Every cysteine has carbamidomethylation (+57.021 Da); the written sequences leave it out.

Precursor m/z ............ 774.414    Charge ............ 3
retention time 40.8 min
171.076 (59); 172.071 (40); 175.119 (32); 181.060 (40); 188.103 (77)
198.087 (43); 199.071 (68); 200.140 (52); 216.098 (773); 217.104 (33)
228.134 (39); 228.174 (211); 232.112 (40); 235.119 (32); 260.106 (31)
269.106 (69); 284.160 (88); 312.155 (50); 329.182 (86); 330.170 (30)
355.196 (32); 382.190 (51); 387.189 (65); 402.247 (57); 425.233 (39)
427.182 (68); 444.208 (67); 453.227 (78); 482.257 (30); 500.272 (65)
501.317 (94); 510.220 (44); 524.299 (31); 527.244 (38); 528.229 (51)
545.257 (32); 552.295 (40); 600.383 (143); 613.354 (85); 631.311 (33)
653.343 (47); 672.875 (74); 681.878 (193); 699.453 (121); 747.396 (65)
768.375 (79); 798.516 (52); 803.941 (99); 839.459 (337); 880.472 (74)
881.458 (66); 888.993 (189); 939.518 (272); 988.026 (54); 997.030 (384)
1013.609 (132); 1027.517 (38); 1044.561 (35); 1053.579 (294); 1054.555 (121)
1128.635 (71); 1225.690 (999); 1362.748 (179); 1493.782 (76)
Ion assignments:
* 175.119 = y1 +R
* 402.247 = y3 +LN
* 501.317 = y4 +V
* 600.383 = y5 +V
* 699.453 = y6 +V
* 798.516 = y7 +V
* 1013.609 = y10 +GSA
* 1128.635 = y11 +D
* 1225.690 = y12 +P
* 613.354 = y12++
* 1362.748 = y13 +H
* 681.878 = y13++
* 1493.782 = y14 +M
* 747.396 = y14++
* 803.941 = y15++ +L
* 839.459 = y16++ +A
* 888.993 = y17++ +V
* 939.518 = y18++ +T
* 997.030 = y19++ +D
* 1053.579 = y20++ +L
* 216.098 = b2 +TN
* 329.182 = b3 +L
* 444.208 = b4 +D
* 545.257 = b5 +T
* 672.875 = y13-H2O++
* 880.472 = y17-NH3++
* 988.026 = y19-H2O++
* 1044.561 = y20-H2O++
* 198.087 = b2-H2O
* 199.071 = b2-NH3
* 312.155 = b3-NH3
* 427.182 = b4-NH3
* 527.244 = b5-H2O
* 528.229 = b5-NH3
* 188.103 = a2
* 200.140 = internal-NL-CO
* 228.134 = internal-NL
* 235.119 = internal-HP
* 269.106 = internal-MH
* 382.190 = internal-LMH
* 387.189 = internal-DTVA
* 453.227 = internal-ALMH
Candidate: TNLDTVALMHPDGSAVVVVLNR
How sure: near certain
PTMs: none; Formula: C100H169N29O32S; Theoretical neutral mass: 2320.2209 Da; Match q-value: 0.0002; Source protein: Glucosylceramidase (GBA1, F6WDY8); Observed mass: 2320.220 Da; Order not shown by the fragments: T1-N2, G13-A15, L20-N21

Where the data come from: In terms of species, the sample is from Equus caballus. For digestion, trypsin was used. MS instrument: Q Exactive HF | fragmentation: HCD.